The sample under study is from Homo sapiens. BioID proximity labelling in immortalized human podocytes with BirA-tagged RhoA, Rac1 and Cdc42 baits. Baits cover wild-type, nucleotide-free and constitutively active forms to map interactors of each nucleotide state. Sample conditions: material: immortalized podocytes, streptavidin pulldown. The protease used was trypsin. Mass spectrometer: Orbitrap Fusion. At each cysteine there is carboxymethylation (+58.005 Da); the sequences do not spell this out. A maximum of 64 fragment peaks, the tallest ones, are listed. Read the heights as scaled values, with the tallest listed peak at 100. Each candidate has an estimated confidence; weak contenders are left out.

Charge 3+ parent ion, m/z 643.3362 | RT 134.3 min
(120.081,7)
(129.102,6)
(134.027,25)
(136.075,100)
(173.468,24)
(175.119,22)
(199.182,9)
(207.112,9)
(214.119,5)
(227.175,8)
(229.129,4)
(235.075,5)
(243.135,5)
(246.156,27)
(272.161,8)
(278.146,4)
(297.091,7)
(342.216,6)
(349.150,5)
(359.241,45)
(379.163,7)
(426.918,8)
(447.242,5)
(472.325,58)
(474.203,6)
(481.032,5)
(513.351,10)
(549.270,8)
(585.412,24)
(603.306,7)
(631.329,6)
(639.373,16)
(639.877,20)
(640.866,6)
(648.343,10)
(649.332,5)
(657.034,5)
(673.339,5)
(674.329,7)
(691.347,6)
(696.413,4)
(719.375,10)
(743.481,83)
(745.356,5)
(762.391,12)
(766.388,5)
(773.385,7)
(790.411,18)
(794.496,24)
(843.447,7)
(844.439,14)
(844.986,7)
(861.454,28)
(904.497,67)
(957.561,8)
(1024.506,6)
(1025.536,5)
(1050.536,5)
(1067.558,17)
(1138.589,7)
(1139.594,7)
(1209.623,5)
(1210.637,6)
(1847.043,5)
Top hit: VGLTNYAAAYCTGLLLAR
Confidence in the match: 99%
PTMs: only the fixed ones
Chemical formula: C86H138N22O26S
Calculated monoisotopic mass: 1926.9873 Da
Intensity explained: 67%
From protein: Large ribosomal subunit protein uL18 (RPL5, P46777)
Organism: Homo sapiens
Neutral mass: 1926.987 Da
Fragment assignments: a(2) at 129.10, immonium Y at 136.08, y(1) at 175.12, internal LL-CO at 199.18, internal AAA at 214.12, internal LL at 227.18, y(2)-NH3 at 229.13, y(2) at 246.16, internal GLT at 272.16, y(3)-NH3 at 342.22, internal NYA at 349.15, y(3) at 359.24, internal TNY at 379.16, y(4) at 472.33, y(5) at 585.41, b(6) at 648.34, b(7) at 719.38, y(7) at 743.48, b(8)-NH3 at 773.39, b(8) at 790.41, b(9)-H2O at 843.45, b(9) at 861.45, y(8) at 904.50, b(10) at 1024.51, y(9)-NH3 at 1050.54, y(9) at 1067.56, y(10) at 1138.59, y(10) M+1 at 1139.59, y(11) at 1209.62, y(11) M+1 at 1210.64